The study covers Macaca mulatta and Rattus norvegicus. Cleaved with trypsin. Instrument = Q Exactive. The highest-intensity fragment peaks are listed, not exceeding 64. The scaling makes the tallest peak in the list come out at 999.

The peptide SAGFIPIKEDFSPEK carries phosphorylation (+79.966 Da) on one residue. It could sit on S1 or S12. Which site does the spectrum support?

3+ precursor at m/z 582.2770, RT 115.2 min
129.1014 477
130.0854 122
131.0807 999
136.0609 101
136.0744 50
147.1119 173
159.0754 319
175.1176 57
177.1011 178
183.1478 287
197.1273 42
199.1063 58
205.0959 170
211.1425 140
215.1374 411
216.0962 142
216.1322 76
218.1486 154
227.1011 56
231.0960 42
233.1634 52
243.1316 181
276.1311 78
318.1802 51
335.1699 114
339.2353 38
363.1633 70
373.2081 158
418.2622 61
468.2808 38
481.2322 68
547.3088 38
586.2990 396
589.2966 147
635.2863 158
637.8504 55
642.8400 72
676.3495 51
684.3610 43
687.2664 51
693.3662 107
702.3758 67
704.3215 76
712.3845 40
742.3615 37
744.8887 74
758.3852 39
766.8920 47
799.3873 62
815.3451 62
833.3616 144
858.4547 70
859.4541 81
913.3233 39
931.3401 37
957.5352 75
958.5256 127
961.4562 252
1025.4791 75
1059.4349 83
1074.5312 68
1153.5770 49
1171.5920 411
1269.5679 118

b2 at 159.0754, b3 at 216.0962 and y10++ at 635.2863 can be matched with the modification on S12, but not with it on S1. Answer: S12 (SAGFIPIKEDFS(+79.97)PEK).

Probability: 99%
Peak labels: y1-H2O at 129.1014 | y1-NH3 at 130.0854 | a2 at 131.0807 | y1 at 147.1119 | b2 at 159.0754 | GF-CO internal at 177.1011 | IP-CO internal at 183.1478 | PE-CO internal at 199.1063 | GF internal at 205.0959 | IP internal at 211.1425 | b3 at 216.0962 | PE internal at 227.1011 | AGF internal at 276.1311 | GFI internal at 318.1802 | a4 at 335.1699 | PIK internal at 339.2353 | b4 at 363.1633 | y3 at 373.2081 | PIKE internal at 468.2808 | y8-H3PO4++ at 481.2322 | y10-H3PO4++ at 586.2990 | y5-H3PO4 at 589.2966 | y10++ at 635.2863 | y11-H3PO4++ at 642.8400 | y5 at 687.2664 | y6-H3PO4 at 704.3215 | y13-H3PO4++ at 744.8887 | y7-H3PO4 at 833.3616 | y7-H2O at 913.3233 | y7 at 931.3401 | y8-H3PO4 at 961.4562 | y8 at 1059.4349 | y9-H3PO4 at 1074.5312 | y10-H3PO4 at 1171.5920 | y10 at 1269.5679